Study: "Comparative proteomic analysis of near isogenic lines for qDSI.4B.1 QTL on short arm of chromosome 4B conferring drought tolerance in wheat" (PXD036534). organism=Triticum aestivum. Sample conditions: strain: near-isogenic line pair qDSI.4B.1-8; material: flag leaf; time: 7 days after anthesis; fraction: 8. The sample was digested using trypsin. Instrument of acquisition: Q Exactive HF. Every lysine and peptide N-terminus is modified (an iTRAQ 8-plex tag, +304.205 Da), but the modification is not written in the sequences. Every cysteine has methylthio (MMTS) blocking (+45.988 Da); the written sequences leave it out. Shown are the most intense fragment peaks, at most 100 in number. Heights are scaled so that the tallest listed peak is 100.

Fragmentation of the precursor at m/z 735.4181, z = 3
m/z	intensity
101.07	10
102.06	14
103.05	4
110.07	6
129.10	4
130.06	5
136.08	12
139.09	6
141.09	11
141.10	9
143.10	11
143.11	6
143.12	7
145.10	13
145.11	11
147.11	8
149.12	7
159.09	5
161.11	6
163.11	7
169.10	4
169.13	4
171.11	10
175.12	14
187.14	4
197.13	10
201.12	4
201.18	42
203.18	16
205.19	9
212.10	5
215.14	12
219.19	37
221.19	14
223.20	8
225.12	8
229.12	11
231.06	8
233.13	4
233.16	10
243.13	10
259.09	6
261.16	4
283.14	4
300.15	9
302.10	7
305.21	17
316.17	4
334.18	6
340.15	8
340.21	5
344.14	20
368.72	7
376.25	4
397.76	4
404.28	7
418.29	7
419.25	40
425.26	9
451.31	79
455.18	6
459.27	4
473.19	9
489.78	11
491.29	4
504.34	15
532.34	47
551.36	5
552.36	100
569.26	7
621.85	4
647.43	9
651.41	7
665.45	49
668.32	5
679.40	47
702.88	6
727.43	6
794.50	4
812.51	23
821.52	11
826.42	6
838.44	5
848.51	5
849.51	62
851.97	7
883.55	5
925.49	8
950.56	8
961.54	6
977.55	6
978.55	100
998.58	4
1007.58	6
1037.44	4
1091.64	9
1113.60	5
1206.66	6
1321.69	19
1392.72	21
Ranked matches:
- NLFGLEIDDAFLTK (very high)
Modified residues: only the fixed ones; Explained intensity: 64%; Bond coverage: 12 of 13
Annotation:
y1	451.31
y2	552.36
y3	665.45
y4	812.51
y5	883.55
y6	998.58
y7	1113.60
b1	419.25
b2	532.34
b3	679.40
b5	849.51
b6	978.55
b7	1091.64
b8	1206.66
b9	1321.69
b10	1392.72
y3-H2O	647.43
y4-H2O	794.50
y4-H2O++	397.76
a2	504.34
a3	651.41
a5	821.52
a6	950.56
GL-CO internal	143.12
GL internal	171.11
LT-CO internal	187.14
LT-H2O internal	197.13
ID-CO internal	201.12
LT internal	215.14
LE-H2O internal	225.12
ID internal	229.12
DD internal	231.06
LF-CO internal	233.16
LE internal	243.13
LF internal	261.16
GLE internal	300.15
DDA internal	302.10
IDD internal	344.14
EIDD internal	473.19
imm. E	102.06
cleaved tag	305.21